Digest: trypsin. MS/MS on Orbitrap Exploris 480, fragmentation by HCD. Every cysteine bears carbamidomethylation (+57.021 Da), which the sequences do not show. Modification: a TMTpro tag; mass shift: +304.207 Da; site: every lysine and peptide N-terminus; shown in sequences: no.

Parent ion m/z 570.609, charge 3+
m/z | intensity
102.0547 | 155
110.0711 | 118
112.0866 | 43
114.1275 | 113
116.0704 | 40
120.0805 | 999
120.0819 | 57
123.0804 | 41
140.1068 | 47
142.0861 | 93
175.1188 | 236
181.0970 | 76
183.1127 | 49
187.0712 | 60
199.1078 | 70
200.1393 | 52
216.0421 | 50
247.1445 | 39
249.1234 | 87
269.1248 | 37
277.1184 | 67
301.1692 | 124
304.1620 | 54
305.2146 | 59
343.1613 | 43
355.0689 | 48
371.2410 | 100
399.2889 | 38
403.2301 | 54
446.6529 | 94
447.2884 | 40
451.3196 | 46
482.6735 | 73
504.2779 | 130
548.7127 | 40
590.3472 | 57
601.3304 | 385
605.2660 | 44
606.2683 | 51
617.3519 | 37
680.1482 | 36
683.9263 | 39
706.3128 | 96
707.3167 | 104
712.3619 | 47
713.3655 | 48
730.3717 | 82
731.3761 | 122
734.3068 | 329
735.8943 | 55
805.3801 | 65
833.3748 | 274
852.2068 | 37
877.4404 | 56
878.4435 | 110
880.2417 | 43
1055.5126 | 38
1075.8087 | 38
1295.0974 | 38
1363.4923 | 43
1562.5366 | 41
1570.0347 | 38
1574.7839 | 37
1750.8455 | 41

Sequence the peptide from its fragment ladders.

For precursor m/z 570.609 and charge 3+: neutral mass 1708.805 Da.

y series read C-terminus first; origin at water plus a proton (19.018):
y1 175.1188: +156.1010 = R
y2 304.1620: +129.0432 = E
y3 403.2301: +99.0681 = V
y4 504.2779: +101.0478 = T
y5 601.3304: +97.0525 = P
y6 730.3717: +129.0413 = E
y7 877.4404: +147.0687 = F
What is left from the last y ion to MH+: 832.37 = an unread stretch

Here is the b series, read from the N-terminus and starting from a proton (1.007):
b? 605.2660: +604.2587 = an unread stretch
b? 734.3068: +129.0408 = E
b? 833.3748: +99.0680 = V

The steps fix <604.2587>EVFEPTVER, where a mass stands for residues that they leave open.

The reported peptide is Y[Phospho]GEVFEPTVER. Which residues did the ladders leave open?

604.2587 Da is [TMTpro]-Y[Phospho]G, whose residues add up to 604.258.
Whole peptide: calculated 1708.803 Da, measured 1708.805.

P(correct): 99%
Annotated peaks:
175.12 y1
304.16 y2
403.23 y3
504.28 y4
601.33 y5
301.17 y5²⁺
730.37 y6
877.44 y7
605.27 b2
734.31 b3
833.37 b4
712.36 y6-H2O
706.31 a3
805.38 a4
181.10 PT-H2O internal
187.07 GE internal
199.11 PT internal
247.14 VF internal
249.12 FE-CO internal
277.12 FE internal
102.05 Imm-E
112.09 Imm-R-NH3
120.08 Imm-F
216.04 Imm-Y(ph)
305.21 intact tag